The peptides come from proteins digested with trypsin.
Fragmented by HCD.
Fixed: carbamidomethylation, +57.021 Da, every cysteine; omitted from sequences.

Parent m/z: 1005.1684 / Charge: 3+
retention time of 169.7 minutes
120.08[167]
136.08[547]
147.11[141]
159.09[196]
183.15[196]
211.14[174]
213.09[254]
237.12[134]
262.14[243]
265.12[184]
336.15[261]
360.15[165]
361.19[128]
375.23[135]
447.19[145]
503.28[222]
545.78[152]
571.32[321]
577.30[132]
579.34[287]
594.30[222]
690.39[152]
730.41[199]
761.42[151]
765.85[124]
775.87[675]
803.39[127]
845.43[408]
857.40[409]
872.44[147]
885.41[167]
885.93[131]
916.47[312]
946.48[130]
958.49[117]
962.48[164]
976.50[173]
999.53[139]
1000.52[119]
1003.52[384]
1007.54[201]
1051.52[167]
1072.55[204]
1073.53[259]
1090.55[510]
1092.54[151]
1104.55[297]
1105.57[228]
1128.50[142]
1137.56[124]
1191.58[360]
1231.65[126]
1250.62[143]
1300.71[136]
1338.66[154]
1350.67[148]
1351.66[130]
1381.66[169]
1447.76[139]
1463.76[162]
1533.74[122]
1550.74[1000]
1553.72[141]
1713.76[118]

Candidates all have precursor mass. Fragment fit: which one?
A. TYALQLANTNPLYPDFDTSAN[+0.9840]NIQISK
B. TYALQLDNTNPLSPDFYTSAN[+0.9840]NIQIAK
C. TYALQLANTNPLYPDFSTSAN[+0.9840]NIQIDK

C fits best. For the b and y ions, the match counts are 17 for A, 5 for B and 24 for C.

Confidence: 95%
Identified fragments: imm F at 120.08, imm Y at 136.08, y1 at 147.11, int. PL-CO at 183.15, int. PL at 211.14, int. PD at 213.09, a2 at 237.12, y2 at 262.14, b2 at 265.12, b3 at 336.15, int. PDF at 360.15, y3 at 375.23, int. PDFS at 447.19, y4 at 503.28, b5 at 577.30, b6 at 690.39, y6 at 730.41, b7 at 761.42, y14^2+ at 775.87, y7 at 845.43, y15^2+ at 857.40, y8 at 916.47, b9-H2O at 958.49, y17^2+ at 962.48, b9 at 976.50, y9 at 1003.52, b10-H2O at 1072.55, b10-NH3 at 1073.53, b10 at 1090.55, y10 at 1104.55, y11 at 1191.58, b12 at 1300.71, y12 at 1338.66, b13 at 1463.76, y14 at 1550.74